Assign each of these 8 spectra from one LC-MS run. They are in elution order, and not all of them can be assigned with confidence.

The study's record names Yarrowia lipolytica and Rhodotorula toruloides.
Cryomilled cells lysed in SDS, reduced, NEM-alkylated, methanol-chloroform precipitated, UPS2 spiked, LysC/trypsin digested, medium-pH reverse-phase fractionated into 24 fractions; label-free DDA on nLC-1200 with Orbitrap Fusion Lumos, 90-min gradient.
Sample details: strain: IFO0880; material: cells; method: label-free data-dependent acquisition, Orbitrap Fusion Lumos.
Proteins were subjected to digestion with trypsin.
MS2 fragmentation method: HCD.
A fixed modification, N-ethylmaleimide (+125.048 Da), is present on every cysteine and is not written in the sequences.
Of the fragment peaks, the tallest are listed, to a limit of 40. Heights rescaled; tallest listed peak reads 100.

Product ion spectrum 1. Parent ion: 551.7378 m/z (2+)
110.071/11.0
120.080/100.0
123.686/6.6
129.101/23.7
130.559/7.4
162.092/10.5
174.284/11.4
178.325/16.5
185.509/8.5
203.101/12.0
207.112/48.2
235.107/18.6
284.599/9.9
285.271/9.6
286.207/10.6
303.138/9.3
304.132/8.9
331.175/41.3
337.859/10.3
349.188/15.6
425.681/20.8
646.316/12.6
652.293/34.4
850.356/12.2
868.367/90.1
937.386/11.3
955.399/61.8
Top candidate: FSSESSEW(ox)K
Reliability: moderate
Lower-ranked matches: none close
Assigned peaks: 120.08 [imm. F] | 129.10 [y1-H2O] | 207.11 [a2] | 235.11 [b2] | 304.13 [b3-H2O] | 331.18 [y2-H2O] | 349.19 [y2] | 425.68 [y7-H2O++] | 652.29 [y5] | 850.36 [y7-H2O] | 868.37 [y7] | 937.39 [y8-H2O] | 955.40 [y8]

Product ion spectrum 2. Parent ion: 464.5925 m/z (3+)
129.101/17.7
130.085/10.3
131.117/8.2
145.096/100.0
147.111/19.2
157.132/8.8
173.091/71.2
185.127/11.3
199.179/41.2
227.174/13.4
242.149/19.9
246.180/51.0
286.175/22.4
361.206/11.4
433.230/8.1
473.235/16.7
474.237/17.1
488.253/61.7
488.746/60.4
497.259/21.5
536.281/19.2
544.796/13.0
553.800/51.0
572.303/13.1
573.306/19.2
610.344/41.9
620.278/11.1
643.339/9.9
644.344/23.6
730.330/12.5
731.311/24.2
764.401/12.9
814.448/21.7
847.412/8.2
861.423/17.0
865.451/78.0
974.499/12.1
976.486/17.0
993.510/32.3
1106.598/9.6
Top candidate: TALLQTH(ox)LHDVK
Reliability: weak
Lower-ranked matches: TALLQTHLH(ox)DVK (very weak)
The fragments leave the site open.
Assigned peaks (first sequence): 129.10 [y1-H2O] | 130.09 [y1-NH3] | 145.10 [a2] | 147.11 [y1] | 157.13 [int. AL-CO] | 173.09 [b2] | 185.13 [int. AL] | 199.18 [int. LL-CO] | 227.17 [int. LL] | 242.15 [int. LQ] | 246.18 [y2] | 286.18 [b3] | 361.21 [y3] | 433.23 [y7++] | 488.25 [y8-H2O++] | 488.75 [y8-NH3++] | 497.26 [y8++] | 544.80 [y9-H2O++] | 553.80 [y9++] | 610.34 [y10++] | 764.40 [y6] | 865.45 [y7] | 976.49 [y8-NH3] | 993.51 [y8] | 1106.60 [y9]

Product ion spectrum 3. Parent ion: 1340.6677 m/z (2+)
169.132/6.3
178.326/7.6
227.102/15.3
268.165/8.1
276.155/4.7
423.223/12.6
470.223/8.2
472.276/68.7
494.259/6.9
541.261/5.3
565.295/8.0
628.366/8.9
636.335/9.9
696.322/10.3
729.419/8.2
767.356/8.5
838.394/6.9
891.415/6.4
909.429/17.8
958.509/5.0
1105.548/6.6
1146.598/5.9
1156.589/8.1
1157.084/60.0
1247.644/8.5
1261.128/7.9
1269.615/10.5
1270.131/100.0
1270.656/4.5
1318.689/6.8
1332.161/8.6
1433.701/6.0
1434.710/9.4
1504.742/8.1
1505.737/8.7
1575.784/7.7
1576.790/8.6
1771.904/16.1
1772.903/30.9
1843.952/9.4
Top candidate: AAPEPVASDAPVAADATSTTQTGVPVEK
Reliability: very strong
Lower-ranked matches: none close
Modified residues: none
Precursor error: -1.1 ppm
Assigned peaks: 227.10 [int. PE] | 268.17 [int. PVA] | 276.16 [y2] | 423.22 [int. PEPV] | 470.22 [int. PVASD] | 472.28 [y4] | 494.26 [int. PEPVA] | 541.26 [int. PVASDA] | 565.30 [b6] | 628.37 [y6] | 636.34 [b7] | 729.42 [y7] | 838.39 [b9] | 891.42 [b10-H2O] | 909.43 [b10] | 958.51 [y9] | 1105.55 [b12] | 1146.60 [y11] | 1156.59 [y24++] | 1247.64 [b14] | 1261.13 [y26-NH3++] | 1269.62 [y26++] | 1318.69 [y13] | 1332.16 [p-NH3++] | 1433.70 [b16] | 1434.71 [b16 iso1] | 1504.74 [y15] | 1505.74 [y15 iso1] | 1575.78 [y16] | 1576.79 [y16 iso1] | 1771.90 [y18] | 1772.90 [y18 iso1]

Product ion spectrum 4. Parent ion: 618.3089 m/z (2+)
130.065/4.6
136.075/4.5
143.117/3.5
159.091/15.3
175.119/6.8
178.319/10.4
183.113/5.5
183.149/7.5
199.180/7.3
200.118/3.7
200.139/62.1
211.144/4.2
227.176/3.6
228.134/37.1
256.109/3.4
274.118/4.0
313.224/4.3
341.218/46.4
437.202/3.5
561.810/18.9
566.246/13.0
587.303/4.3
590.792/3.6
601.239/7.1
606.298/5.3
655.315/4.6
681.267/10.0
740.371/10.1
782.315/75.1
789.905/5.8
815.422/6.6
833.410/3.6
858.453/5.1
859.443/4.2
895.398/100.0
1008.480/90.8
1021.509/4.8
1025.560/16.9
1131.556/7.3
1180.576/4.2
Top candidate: NLLITDEMMR
Reliability: very strong
Lower-ranked matches: none close
Modified residues: none
Precursor error: -1.4 ppm
Assigned peaks: 175.12 [y1] | 199.18 [int. LL-CO] | 200.14 [a2] | 227.18 [int. LL] | 228.13 [b2] | 313.22 [a3] | 341.22 [b3] | 437.20 [y3] | 566.25 [y4] | 681.27 [y5] | 782.32 [y6] | 895.40 [y7] | 1008.48 [y8]

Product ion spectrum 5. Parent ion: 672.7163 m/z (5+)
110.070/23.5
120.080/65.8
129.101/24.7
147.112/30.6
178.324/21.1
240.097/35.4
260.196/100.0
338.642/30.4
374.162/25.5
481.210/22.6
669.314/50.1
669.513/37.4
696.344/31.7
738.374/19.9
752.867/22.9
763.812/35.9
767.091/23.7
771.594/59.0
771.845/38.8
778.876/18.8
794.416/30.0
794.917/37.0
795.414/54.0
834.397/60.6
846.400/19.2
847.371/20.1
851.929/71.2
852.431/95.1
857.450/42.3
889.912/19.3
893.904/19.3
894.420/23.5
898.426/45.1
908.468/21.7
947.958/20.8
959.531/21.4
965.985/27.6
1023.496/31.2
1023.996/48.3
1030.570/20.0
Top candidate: QQQN(deam)GHAVDTSFDDLDLNRYPSPTHFDIK
Reliability: very weak
Lower-ranked matches: none close
Assigned peaks: 110.07 [imm. H] | 120.08 [imm. F] | 129.10 [y1-H2O] | 147.11 [y1] | 240.10 [b2-NH3] | 260.20 [y2] | 338.64 [b6-H2O++] | 374.16 [b7-H2O++] | 481.21 [b9-H2O++] | 669.31 [p-NH3^5] | 669.51 [p-NH3^5 iso1] | 763.81 [b14-H2O++] | 794.42 [y13++] | 794.92 [y13++ iso1] | 795.41 [y13++ iso2] | 847.37 [b8-NH3] | 851.93 [y14++] | 852.43 [y14++ iso1] | 857.45 [y7] | 908.47 [y15++] | 965.99 [y16++] | 1023.50 [y17++] | 1024.00 [y17++ iso1]

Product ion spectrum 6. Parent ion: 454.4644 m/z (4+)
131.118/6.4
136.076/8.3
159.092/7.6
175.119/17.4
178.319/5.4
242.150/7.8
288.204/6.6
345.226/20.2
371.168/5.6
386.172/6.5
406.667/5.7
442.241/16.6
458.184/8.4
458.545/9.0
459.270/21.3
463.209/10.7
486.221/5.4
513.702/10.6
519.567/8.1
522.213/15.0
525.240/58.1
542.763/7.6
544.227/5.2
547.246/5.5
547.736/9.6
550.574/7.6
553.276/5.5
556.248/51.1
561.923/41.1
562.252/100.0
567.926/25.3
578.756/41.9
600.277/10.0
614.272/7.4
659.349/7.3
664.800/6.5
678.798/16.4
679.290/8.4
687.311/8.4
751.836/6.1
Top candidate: IQAEYVWIDAENGLR with a calcium ion in place of two protons (+37.947 Da) (unlocalised)
Reliability: strong
Lower-ranked matches: none close
Taxon: Rhodotorula toruloides
Assigned peaks: 136.08 [imm. Y] | 159.09 [imm. W] | 175.12 [y1] | 242.15 [b2] | 288.20 [y2] | 345.23 [y3] | 406.67 [y7++] | 442.24 [y4-NH3] | 459.27 [y4] | 463.21 [y8++] | 547.25 [y9-H2O++] | 547.74 [y9-NH3++] | 556.25 [y9++] | 659.35 [y6] | 678.80 [y11-NH3++] | 687.31 [y11++] | 751.84 [y12++]

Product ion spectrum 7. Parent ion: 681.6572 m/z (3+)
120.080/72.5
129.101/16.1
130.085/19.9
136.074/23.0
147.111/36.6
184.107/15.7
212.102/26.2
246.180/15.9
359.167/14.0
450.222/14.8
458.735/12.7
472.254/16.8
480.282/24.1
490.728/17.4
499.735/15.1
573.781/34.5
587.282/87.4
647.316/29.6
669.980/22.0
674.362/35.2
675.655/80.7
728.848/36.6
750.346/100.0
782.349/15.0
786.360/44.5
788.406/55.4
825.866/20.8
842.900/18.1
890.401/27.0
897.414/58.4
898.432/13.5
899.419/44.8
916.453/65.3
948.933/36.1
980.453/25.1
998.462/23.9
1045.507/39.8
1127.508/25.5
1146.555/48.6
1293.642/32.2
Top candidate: QT(-h2o)FLDYFTEQNGHSFVK
Reliability: strong
Lower-ranked matches: none close
Modified residues: dehydration on T2
Precursor error: -1.8 ppm
Assigned peaks: 120.08 [imm. F] | 129.10 [y1-H2O] | 130.09 [y1-NH3] | 136.07 [imm. Y] | 147.11 [y1] | 184.11 [a2] | 212.10 [b2] | 246.18 [y2] | 359.17 [b3] | 450.22 [y8-NH3++] | 458.74 [y8++] | 472.25 [b4] | 480.28 [y4] | 573.78 [y10++] | 587.28 [b5] | 647.32 [y11++] | 674.36 [y6] | 675.66 [p-H2O+++] | 728.85 [y12++] | 750.35 [b6] | 782.35 [b13++] | 786.36 [y13++] | 788.41 [y7] | 825.87 [b14++] | 842.90 [y14++] | 897.41 [b7] | 948.93 [b16++] | 980.45 [b8-H2O] | 998.46 [b8] | 1045.51 [y9] | 1127.51 [b9] | 1146.56 [y10]

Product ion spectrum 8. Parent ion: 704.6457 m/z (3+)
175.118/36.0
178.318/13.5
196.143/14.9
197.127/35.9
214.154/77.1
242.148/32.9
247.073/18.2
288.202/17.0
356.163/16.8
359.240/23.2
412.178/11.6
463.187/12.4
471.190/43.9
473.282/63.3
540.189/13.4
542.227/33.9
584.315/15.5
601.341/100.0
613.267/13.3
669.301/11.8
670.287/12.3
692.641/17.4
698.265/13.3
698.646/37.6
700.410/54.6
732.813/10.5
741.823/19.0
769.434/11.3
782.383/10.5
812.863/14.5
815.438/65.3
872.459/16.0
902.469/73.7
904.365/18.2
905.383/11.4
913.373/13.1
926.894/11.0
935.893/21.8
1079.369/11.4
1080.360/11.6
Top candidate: QIMDAAGIEDLSDVQNALR and an iron(III) ion in place of three protons (+52.911 Da), position not fixed by the fragments
Reliability: strong
Lower-ranked matches: none close
Assigned peaks: 175.12 [y1] | 214.15 [a2] | 242.15 [b2] | 247.07 [int. MD] | 288.20 [y2] | 356.16 [b3-NH3] | 359.24 [y3] | 471.19 [b4-NH3] | 473.28 [y4] | 542.23 [b5-NH3] | 584.32 [y5-NH3] | 601.34 [y5] | 613.27 [b6-NH3] | 669.30 [b7-H2O] | 670.29 [b7-NH3] | 698.65 [p-H2O+++] | 700.41 [y6] | 732.81 [y13-H2O++] | 741.82 [y13++] | 782.38 [b8-H2O] | 812.86 [y15++] | 815.44 [y7] | 902.47 [y8] | 926.89 [y17-H2O++] | 935.89 [y17++] | 1079.37 [b10-H2O] | 1080.36 [b10-NH3]